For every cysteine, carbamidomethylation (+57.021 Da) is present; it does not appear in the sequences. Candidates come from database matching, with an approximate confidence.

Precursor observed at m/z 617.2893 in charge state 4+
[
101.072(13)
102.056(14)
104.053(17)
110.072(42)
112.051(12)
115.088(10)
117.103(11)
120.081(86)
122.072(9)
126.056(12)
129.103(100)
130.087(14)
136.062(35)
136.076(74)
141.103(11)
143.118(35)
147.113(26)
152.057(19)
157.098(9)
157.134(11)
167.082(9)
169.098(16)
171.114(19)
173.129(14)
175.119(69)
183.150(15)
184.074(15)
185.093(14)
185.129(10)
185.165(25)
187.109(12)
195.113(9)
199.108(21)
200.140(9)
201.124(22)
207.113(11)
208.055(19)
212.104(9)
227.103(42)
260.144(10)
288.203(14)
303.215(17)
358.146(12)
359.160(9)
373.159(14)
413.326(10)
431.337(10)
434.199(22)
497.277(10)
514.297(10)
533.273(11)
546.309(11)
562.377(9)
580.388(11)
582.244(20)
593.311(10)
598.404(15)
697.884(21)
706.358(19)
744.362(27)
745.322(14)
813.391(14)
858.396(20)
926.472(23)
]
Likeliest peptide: VCANHYIVPEMKLS[+79.9663]PNVGSDR 98%
Modified residues: phosphorylation on S14
Formula: C102H165N30O35PS2
Monoisotopic mass: 2465.1233 Da
Precursor error: +2.0 ppm
Neutral mass: 2465.128 Da
Annotated peaks:
y1	175.119
y4	434.199
y5	533.273
y7	744.362
b5	582.244
b6	745.322
b6(2+)	373.159
b7	858.396
y3-H2O	359.160
y8-H3PO4	813.391
y9-H3PO4	926.472
y11-H3PO4(2+)	593.311
y13-H3PO4(2+)	706.358
PEM internal	358.146
imm. E	102.056
imm. M	104.053
imm. H	110.072
imm. Y	136.076

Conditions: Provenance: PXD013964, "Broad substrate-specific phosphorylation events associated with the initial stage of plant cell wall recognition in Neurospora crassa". The sample analysed here came from Neurospora crassa. Sample conditions: strain: FGSC 2489; genotype: wild type; medium: Vogel's salts, pre-grown on 2% sucrose; treatment: D-xylose; dose: 2 mM; time: 2 minute; extract: IMAC phosphopeptide enrichment. The data come from Q Exactive.